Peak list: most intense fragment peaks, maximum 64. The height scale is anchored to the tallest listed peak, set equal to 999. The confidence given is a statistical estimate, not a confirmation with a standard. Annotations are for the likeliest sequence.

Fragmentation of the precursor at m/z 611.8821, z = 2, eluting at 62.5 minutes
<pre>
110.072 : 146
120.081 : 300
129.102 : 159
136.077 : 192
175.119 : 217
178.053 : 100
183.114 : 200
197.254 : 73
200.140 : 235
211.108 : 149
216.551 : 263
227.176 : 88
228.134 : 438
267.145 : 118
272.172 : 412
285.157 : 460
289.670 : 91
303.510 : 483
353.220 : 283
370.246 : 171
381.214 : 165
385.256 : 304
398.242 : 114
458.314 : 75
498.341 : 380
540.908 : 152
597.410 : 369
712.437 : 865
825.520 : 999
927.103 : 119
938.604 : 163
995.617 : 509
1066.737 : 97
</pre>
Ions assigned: 175.119 = y1, 272.172 = y2, 385.256 = y3, 498.341 = y4, 597.410 = y5, 712.437 = y6, 825.520 = y7, 938.604 = y8, 995.617 = y9, 228.134 = b2, 285.157 = b3, 398.242 = b4, 211.108 = b2-17, 267.145 = b3-18, 381.214 = b4-17, 200.140 = a2, 370.246 = a4, 227.176 = internal LL
Matches:
1. LNGLLDVIIPR (confidence 99%)
Modifications: none | Elemental formula: C56H99N15O15 | Theoretical neutral mass: 1221.7445 Da | Mass error: +4.2 ppm | Bond coverage: 9 of 10

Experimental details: Organism: Cohnella sp. Experimental condition: strain: 56 VKM B-36720; genome: JAZDQE000000000; material: culture supernatant (secretome); extract: in-gel tryptic digest. Digest: trypsin. Data were collected with HCD fragmentation on Q Exactive HF.